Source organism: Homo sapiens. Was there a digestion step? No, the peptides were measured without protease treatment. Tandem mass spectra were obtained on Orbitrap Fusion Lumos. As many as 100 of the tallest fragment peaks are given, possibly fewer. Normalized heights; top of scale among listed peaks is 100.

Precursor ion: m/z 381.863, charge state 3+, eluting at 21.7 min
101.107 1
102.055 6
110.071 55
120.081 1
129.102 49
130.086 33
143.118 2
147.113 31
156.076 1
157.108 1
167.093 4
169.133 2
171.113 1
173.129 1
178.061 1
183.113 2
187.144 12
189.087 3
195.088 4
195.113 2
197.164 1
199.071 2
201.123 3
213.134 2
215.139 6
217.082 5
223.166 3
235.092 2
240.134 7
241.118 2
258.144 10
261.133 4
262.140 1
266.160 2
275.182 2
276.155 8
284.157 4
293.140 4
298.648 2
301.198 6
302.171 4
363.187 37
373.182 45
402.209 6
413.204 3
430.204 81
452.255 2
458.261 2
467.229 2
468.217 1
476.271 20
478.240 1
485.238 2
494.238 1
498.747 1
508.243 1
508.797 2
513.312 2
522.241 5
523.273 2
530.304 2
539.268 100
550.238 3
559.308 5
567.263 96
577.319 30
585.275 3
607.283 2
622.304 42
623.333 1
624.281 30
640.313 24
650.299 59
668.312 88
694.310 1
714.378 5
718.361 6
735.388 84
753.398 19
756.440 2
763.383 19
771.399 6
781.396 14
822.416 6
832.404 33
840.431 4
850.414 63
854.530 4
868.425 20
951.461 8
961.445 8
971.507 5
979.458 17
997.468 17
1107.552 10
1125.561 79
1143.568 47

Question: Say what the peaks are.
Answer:
- 539.268: a5
- 567.263: b5
- 668.312: b6
- 430.204: b4
- 850.414: b8-H2O
- 650.299: b6-H2O
- 110.071: H immonium
- 129.102: y1-H2O
- 1143.568: precursor
- 373.182: b3
- 363.187: y3
- 130.086: y1-NH3
- 147.113: y1
- 577.319: y5
- 640.313: a6
- 476.271: y4
- 868.425: b8
- 763.383: b7-H2O
- 753.398: a7
- 997.468: b9
- 979.458: b9-H2O
- 781.396: b7
- 187.144: int TL-CO
- 258.144: y2-H2O
- 276.155: y2
- 102.055: E immonium
- 771.399: y7
- 215.139: int TL
- 402.209: a4
- 559.308: y5-H2O
- 714.378: y6
- 217.082: int TD
- 840.431: a8
- 195.088: int GH
- 284.157: int TLS-H2O
- 167.093: int GH-CO
- 302.171: int TLS
- 189.087: int TD-CO
- 550.238: b5-NH3
- 201.123: int LS
- 485.238: y9-H2O 2+
- 458.261: y4-H2O
- 199.071: int TD-H2O
- 183.113: int LS-H2O
- 101.107: K immonium
- 494.238: y9 2+
- 173.129: int LS-CO

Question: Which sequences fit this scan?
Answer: RTDGHTLSEK
Posterior probability: 99%
Alternative assignments: none close

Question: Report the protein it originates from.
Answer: CCR4-NOT transcription complex subunit 2 (CNOT2, Q9NZN8), residues 3 to 12.

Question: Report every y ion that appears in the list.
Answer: y1, y2, y3, y4, y5, y6, y7 and y9.